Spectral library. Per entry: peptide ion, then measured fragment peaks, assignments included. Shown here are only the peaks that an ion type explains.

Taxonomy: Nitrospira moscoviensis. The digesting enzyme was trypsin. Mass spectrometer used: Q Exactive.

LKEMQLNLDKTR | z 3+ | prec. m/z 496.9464
104.054 <26%> = imm M; 112.088 <7%> = imm R-NH3; 158.093 <9%> = y1-NH3; 175.120 <61%> = y1; 225.160 <16%> = b2-NH3; 242.187 <30%> = b2; 276.167 <43%> = y2; 316.690 <7%> = y5++;
365.198 <7%> = y6-NH3++; 371.139 <46%> = internal EMQ-H2O; 371.228 <22%> = b3; 389.148 <24%> = internal EMQ; 404.263 <100%> = y3; 430.254 <8%> = y7++; 485.276 <11%> = y8-H2O++; 485.771 <21%> = b8++;
494.283 <11%> = y8++; 502.269 <15%> = b4; 517.244 <8%> = internal KEMQ; 519.290 <91%> = y4; 559.804 <9%> = y9++; 560.303 <10%> = y9++ isotope; 615.817 <10%> = y10-NH3++; 624.329 <18%> = y10++;
630.333 <18%> = b5; 632.375 <58%> = y5; 688.369 <13%> = y11++; 729.393 <45%> = y6-NH3; 746.417 <92%> = y6; 842.476 <19%> = y7-NH3; 859.500 <65%> = y7; 953.500 <7%> = b8-NH3;
970.533 <14%> = b8; 987.557 <24%> = y8; 1118.584 <11%> = y9
Estimated confidence: almost certain, 99%

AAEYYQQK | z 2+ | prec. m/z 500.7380
84.045 <8%> = imm E-H2O; 84.081 <35%> = imm K-NH3; 101.071 <21%> = imm Q; 101.107 <5%> = imm K; 102.055 <32%> = imm E; 115.086 <100%> = a2; 129.102 <45%> = y1-H2O; 130.086 <13%> = y1-NH3;
136.075 <44%> = imm Y; 143.081 <69%> = b2; 147.112 <21%> = y1; 257.160 <11%> = y2-H2O; 258.143 <21%> = y2-NH3; 272.122 <9%> = b3; 275.170 <15%> = y2; 364.148 <5%> = internal AEY;
385.218 <18%> = y3-H2O; 386.199 <20%> = y3-NH3; 403.227 <8%> = y3; 566.288 <16%> = y4; 729.348 <15%> = y5; 858.386 <5%> = y6
Estimated confidence: almost certain, 99%

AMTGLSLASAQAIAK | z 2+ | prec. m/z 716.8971
101.072 <18%> = imm Q; 104.054 <16%> = imm M; 129.103 <100%> = y1-H2O; 130.087 <22%> = y1-NH3; 147.113 <40%> = y1; 175.090 <89%> = a2; 200.141 <8%> = y2-H2O; 201.124 <29%> = y2-NH3;
203.085 <66%> = b2; 212.104 <10%> = internal ASA-H2O; 218.151 <50%> = y2; 230.115 <12%> = internal ASA; 240.135 <10%> = internal GLS-H2O; 254.150 <24%> = internal TGL-H2O; 258.147 <10%> = internal GLS; 272.106 <16%> = internal MTG-H2O;
272.161 <38%> = internal TGL; 287.136 <14%> = internal SAQ; 290.118 <8%> = internal MTG; 304.133 <17%> = b3; 313.187 <11%> = internal QAI; 331.235 <27%> = y3; 343.145 <37%> = b4-H2O; 343.198 <33%> = internal LASA;
358.174 <36%> = internal ASAQ; 361.152 <15%> = b4; 402.273 <29%> = y4; 456.227 <8%> = b5-H2O; 474.237 <9%> = b5; 513.303 <9%> = y5-NH3; 530.334 <19%> = y5; 601.370 <23%> = y6;
688.401 <45%> = y7; 742.404 <10%> = y8-NH3; 759.438 <72%> = y8; 872.524 <39%> = y9; 959.554 <69%> = y10; 1072.627 <9%> = y11; 1129.669 <16%> = y12; 1230.697 <8%> = y13
Estimated confidence: almost certain, 99%

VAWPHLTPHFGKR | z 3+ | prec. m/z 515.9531
110.072 <36%> = imm H; 112.087 <3%> = imm R-NH3; 120.081 <27%> = imm F; 143.118 <17%> = a2; 158.093 <4%> = y1-NH3; 159.092 <100%> = imm W; 171.113 <10%> = b2; 175.120 <29%> = y1;
177.102 <6%> = internal FG-CO; 186.124 <2%> = internal GK; 187.145 <3%> = internal LT-CO; 197.129 <3%> = internal LT-H2O; 205.098 <3%> = internal FG; 215.140 <5%> = internal LT; 223.155 <8%> = internal HL-CO; 230.130 <2%> = internal AW-CO;
235.120 <53%> = internal PH; 251.151 <15%> = internal HL; 258.125 <4%> = internal AW; 322.686 <3%> = y5++; 334.190 <2%> = internal HLT-H2O; 348.205 <5%> = internal PHL; 352.200 <4%> = internal HLT; 360.236 <8%> = y3;
371.211 <3%> = y6++; 449.253 <3%> = internal PHLT; 469.276 <2%> = y8-H2O++; 490.282 <3%> = y4-NH3; 507.307 <13%> = y4; 537.803 <3%> = y9-H2O++; 546.808 <9%> = y9++; 586.332 <3%> = y10-H2O++;
595.339 <7%> = y10++; 644.365 <5%> = y5; 741.417 <22%> = y6; 824.456 <2%> = y7-H2O; 842.465 <19%> = y7; 938.523 <3%> = y8-NH3; 955.549 <20%> = y8
Estimated confidence: almost certain, 99%

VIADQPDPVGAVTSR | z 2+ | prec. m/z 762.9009
129.066 <1%> = internal GA; 157.133 <1%> = internal IA-CO; 158.092 <1%> = y1-NH3; 159.076 <3%> = internal AD-CO; 169.133 <3%> = internal PV-CO; 175.118 <5%> = y1; 185.092 <2%> = internal PD-CO; 185.129 <4%> = internal IA;
185.164 <57%> = a2; 187.070 <11%> = internal AD; 197.128 <2%> = internal PV; 198.123 <1%> = internal QP-CO; 213.086 <4%> = internal PD; 213.159 <44%> = b2; 216.097 <2%> = internal DQ-CO; 226.117 <5%> = internal QP;
228.134 <2%> = internal VGA; 244.091 <10%> = internal DQ; 245.127 <1%> = y2-NH3; 262.150 <4%> = y2; 284.195 <10%> = b3; 300.153 <3%> = internal IAD; 315.128 <15%> = internal ADQ; 325.187 <2%> = internal PVGA;
341.144 <1%> = internal DQP; 346.170 <1%> = y3-NH3; 363.197 <7%> = y3; 369.176 <1%> = internal DPVG; 381.210 <1%> = b4-H2O; 393.723 <6%> = y8++; 399.221 <8%> = b4; 424.254 <2%> = internal PVGAV;
428.211 <4%> = internal IADQ; 462.265 <5%> = y4; 499.287 <2%> = a5; 499.762 <3%> = y10++; 509.270 <1%> = b5-H2O; 510.253 <1%> = b5-NH3; 527.276 <2%> = b5; 533.300 <3%> = y5;
554.787 <6%> = y11-H2O++; 590.323 <16%> = y6; 689.388 <2%> = y7; 768.433 <2%> = y8-H2O; 769.417 <4%> = y8-NH3; 786.442 <100%> = y8; 884.444 <1%> = y9-NH3; 901.468 <6%> = y9;
981.492 <2%> = y10-NH3; 998.520 <62%> = y10; 1108.574 <2%> = y11-H2O; 1109.551 <8%> = y11-NH3; 1126.581 <5%> = y11; 1241.605 <6%> = y12; 1312.645 <9%> = y13
Estimated confidence: almost certain, 99%